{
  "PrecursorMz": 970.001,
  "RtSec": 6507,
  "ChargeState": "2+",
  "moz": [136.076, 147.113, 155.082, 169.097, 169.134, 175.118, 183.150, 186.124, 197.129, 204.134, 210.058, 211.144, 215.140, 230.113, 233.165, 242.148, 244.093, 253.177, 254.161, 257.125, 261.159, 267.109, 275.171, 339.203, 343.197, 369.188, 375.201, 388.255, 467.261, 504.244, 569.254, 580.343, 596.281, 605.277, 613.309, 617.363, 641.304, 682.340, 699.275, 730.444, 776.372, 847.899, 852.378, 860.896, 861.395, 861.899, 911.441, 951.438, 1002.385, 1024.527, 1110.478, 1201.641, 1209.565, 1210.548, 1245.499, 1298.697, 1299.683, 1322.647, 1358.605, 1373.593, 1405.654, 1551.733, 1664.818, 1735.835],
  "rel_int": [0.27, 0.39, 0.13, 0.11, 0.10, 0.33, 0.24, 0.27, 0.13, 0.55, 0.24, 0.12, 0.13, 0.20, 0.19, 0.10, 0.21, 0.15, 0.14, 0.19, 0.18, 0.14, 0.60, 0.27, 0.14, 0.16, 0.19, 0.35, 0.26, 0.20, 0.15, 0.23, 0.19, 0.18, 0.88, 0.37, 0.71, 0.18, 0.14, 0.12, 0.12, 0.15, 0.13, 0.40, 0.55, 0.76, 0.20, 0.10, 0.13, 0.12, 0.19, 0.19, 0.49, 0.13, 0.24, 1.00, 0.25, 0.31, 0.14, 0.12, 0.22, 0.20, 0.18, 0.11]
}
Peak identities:
* 1298.697 = y13
* 613.309 = a5
* 641.304 = b5
* 275.171 = y3
* 204.134 = y2
* 1209.565 = b11
* 147.113 = y1
* 617.363 = y6
* 388.255 = y4
* 1322.647 = b12
* 186.124 = y2-H2O
* 1405.654 = b13-H2O
* 244.093 = internal NE
* 230.113 = internal TQ
* 1551.733 = b14
* 504.244 = b4
* 1110.478 = b10
* 233.165 = a2
* 596.281 = b11-H2O²⁺
* 1201.641 = y12
* 375.201 = b3
* 1664.818 = b15
* 605.277 = b11²⁺
* 261.159 = b2
* 569.254 = internal PGGEEV
* 343.197 = internal ITQ
* 267.109 = internal EH
* 155.082 = internal PG
* 215.140 = internal IT
* 197.129 = internal IT-H2O
* 776.372 = b14²⁺
* 730.444 = y7
* 1735.835 = b16
* 242.148 = internal QL
Sequence: FLNEHPGGEEVITQLAGK
Chance of being right: 99%
Modifications: none
Chemical formula: C86H135N23O28
Calculated mass: 1937.9847 Da
Intensity explained: 60%
Backbone bonds with an ion: 12 of 17
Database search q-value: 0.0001
Neutral mass: 1937.987 Da

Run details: The study's record names Caenorhabditis elegans and Homo sapiens. Proteolysis was carried out with trypsin. Setup: Q Exactive HF, HCD.